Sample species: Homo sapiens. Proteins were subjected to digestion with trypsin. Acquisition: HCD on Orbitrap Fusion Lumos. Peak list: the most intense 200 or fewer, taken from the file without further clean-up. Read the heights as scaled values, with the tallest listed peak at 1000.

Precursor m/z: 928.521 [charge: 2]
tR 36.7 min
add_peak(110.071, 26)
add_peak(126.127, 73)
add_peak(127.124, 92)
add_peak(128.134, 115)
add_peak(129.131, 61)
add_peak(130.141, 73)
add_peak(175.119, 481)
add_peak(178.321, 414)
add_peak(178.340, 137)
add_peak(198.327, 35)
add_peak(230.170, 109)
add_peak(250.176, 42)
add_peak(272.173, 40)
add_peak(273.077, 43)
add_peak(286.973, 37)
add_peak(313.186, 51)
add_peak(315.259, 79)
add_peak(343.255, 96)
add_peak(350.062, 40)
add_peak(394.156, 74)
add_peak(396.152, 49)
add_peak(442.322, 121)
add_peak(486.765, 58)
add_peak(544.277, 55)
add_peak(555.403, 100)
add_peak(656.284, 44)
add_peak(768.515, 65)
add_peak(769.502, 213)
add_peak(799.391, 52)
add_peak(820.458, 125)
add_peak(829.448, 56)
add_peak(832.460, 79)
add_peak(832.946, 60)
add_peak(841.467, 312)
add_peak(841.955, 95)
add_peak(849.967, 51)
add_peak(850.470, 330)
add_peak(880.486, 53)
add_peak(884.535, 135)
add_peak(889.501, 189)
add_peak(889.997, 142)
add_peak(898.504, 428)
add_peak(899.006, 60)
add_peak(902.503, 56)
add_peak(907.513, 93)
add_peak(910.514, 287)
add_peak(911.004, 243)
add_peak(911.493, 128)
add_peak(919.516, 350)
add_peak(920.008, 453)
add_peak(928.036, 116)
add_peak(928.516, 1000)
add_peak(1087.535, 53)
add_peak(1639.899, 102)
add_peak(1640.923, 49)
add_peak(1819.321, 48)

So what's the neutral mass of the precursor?
A neutral mass of 1855.027 Da follows from (m/z − 1.00728) × 2.

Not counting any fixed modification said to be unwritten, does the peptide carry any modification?
Yes, it is modified: a TMT 6/10/11-plex tag on the N-terminus and carbamidomethylation on C9.

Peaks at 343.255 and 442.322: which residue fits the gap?
The gap comes to 99.067. The residue that fits is valine (V), residue mass 99.068.

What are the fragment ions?
126.127  tag reporter
127.124  tag reporter
128.134  tag reporter
129.131  tag reporter
130.141  tag reporter
175.119  y1
230.170  intact tag
315.259  a1
343.255  b1
442.322  b2
486.765  y7++
544.277  y8++
555.403  b3
769.502  b5
799.391  y6-NH3
832.460  b12-H2O++
832.946  b12-NH3++
841.467  b12++
884.535  b6
919.516  parent-H2O++
920.008  parent-NH3++
1087.535  y8

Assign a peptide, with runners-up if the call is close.
[TMT6plex]-IVLVDDREC[Carbamidomethyl]PVRR
Est. probability: 99%